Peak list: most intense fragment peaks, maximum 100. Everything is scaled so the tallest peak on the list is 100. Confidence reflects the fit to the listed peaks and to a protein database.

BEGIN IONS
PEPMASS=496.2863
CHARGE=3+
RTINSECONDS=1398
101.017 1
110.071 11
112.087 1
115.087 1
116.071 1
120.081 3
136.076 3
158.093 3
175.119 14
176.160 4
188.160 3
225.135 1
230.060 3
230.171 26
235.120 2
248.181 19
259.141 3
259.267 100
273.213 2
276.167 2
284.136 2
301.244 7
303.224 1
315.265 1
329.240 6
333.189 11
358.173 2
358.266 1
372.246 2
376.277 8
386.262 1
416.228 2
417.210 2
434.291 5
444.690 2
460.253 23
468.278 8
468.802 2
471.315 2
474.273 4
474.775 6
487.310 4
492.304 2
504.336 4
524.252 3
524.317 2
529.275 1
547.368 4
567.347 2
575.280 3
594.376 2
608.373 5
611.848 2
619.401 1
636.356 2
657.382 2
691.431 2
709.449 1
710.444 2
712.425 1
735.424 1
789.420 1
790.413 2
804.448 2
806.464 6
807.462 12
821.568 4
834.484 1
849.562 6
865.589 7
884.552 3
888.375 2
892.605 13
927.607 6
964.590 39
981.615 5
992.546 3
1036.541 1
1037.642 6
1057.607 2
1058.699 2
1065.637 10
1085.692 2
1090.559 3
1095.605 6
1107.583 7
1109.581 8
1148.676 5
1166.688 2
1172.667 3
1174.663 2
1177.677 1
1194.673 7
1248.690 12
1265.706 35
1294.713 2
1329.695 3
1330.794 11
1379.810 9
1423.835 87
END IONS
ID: [TMT6plex]-VYK[TMT6plex]NTM[Oxidation]TR (confidence 0.90)
Molecular formula: C59[13C]8H113N15[15N]2O18S
Theoretical neutral mass: 1485.8379 Da
Source protein: Large ribosomal subunit protein uL10 (rplJ, P42923)
Organism: Bacillus subtilis
Observed mass: 1485.837 Da
Order not fixed by the main ion series: T5-M6
Marked peaks:
112.087,R-17 immonium
136.076,Y immonium
158.093,y1-17
175.119,y1
230.171,cleaved tag
259.141,y2-17
276.167,y2
301.244,a1
329.240,b1
460.253,y4-64
492.304,b2
524.252,y4
524.317,b5-17^2
821.568,a3
849.562,b3
1194.673,b6-17

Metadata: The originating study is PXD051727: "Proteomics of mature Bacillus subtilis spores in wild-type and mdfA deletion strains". The biological material was derived from Bacillus subtilis PY79. Recorded for this sample: strain: PY79; material: mature spores; extract: high pH reversed-phase peptide fraction; fraction: 4. Peptides were produced with trypsin as the protease. Mass spectrometer used: Orbitrap Fusion.